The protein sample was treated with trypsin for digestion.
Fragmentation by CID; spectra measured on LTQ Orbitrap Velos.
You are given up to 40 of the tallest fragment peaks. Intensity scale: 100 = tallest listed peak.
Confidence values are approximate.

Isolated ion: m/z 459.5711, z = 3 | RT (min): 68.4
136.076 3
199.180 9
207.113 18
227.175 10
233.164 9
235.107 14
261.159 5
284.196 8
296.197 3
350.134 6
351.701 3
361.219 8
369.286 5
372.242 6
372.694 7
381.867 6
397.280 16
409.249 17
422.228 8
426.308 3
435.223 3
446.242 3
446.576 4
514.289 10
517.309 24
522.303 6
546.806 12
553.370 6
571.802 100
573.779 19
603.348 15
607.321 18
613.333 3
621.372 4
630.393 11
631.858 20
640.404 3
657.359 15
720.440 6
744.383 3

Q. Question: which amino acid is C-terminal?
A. It is arginine (R).

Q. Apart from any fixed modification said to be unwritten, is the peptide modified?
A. No.

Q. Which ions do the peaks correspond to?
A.
| m/z | ion |
|---|---|
| 744.383 | y6 |
| 372.694 | y6++ |
| 422.228 | y7++ +V |
| 514.289 | y9++ +LA |
| 571.802 | y10++ +D |
| 607.321 | y11++ +A |
| 235.107 | b2 +YA |
| 350.134 | b3 +D |
| 207.113 | a2 |
| 284.196 | int(LAV) |
| 136.076 | imm Y |

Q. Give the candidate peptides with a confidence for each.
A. YADLAVMSHLTR
Reliability: 99%